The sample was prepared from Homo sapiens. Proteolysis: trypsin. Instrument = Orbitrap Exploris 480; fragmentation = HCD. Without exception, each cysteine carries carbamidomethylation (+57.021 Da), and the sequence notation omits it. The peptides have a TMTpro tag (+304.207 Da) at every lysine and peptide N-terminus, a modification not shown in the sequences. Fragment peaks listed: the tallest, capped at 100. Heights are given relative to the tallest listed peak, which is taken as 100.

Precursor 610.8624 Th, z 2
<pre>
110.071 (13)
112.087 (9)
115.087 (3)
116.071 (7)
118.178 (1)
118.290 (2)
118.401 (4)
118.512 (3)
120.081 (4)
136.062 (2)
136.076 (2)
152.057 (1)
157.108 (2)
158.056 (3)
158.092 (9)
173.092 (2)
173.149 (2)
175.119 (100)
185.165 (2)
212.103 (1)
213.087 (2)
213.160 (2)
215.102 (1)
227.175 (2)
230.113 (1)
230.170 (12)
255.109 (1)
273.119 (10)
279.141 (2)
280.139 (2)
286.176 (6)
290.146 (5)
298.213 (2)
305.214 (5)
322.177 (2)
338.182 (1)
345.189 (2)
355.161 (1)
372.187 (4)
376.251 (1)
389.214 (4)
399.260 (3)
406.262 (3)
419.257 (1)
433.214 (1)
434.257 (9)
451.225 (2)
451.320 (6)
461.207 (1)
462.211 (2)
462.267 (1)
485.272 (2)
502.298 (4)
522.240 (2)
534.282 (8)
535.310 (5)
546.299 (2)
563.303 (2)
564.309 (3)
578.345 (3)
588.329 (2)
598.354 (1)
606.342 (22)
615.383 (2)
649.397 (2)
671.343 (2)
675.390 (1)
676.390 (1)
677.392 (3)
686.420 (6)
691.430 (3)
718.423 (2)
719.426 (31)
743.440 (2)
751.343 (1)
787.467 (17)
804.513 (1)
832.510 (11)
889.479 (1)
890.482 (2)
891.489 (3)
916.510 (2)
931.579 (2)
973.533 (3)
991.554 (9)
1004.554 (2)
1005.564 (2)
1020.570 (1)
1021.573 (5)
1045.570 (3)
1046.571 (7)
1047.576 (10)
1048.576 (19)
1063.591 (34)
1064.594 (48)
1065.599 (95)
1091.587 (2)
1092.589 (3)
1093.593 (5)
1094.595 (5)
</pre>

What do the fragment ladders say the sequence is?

For precursor m/z 610.8624 and charge 2+: neutral mass 1219.710 Da.

y ladder as read from the C-terminus, with water plus a proton (19.018) as the base:
y1 175.119: +156.101 = R
y2 290.146: +115.027 = D
y3 389.214: +99.068 = V
y4 502.298: +113.084 = L/I
y5 615.383: +113.085 = L/I
y6 686.420: +71.037 = A
y7 787.467: +101.047 = T
Mass difference, last y ion to MH+: 433.25 = E with the terminal +304.21

Series: b; read from: N-terminus; start: a proton (1.007):
b1 434.257: +433.250 = E with the terminal +304.21
b2 535.310: +101.053 = T
b3 606.342: +71.032 = A
b4 719.426: +113.084 = L/I
b5 832.510: +113.084 = L/I
b6 931.579: +99.069 = V
Last b ion to MH+ minus water: 271.13 = perhaps D + R (order unknown)

Calculated mass 1219.710 Da; matched peptide ETALLVDR. Telling L from I takes more than these masses.

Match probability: 0.99
Fragment assignments: {"y1": 175.119, "y2": 290.146, "y3": 389.214, "y4": 502.298, "y5": 615.383, "y6": 686.420, "y7": 787.467, "b1": 434.257, "b2": 535.310, "b3": 606.342, "b4": 719.426, "b5": 832.510, "b6": 931.579, "y1-H2O": 157.108, "y1-NH3": 158.092, "y2-NH3": 273.119, "y3-NH3": 372.187, "y4-NH3": 485.272, "y5-NH3": 598.354, "b3-H2O": 588.329, "a1": 406.262, "a3": 578.345, "a4": 691.430, "a5": 804.513, "internal TAL": 286.176, "internal ALL": 298.213, "internal TALL": 399.260, "imm R-NH3": 112.087, "intact tag": 305.214}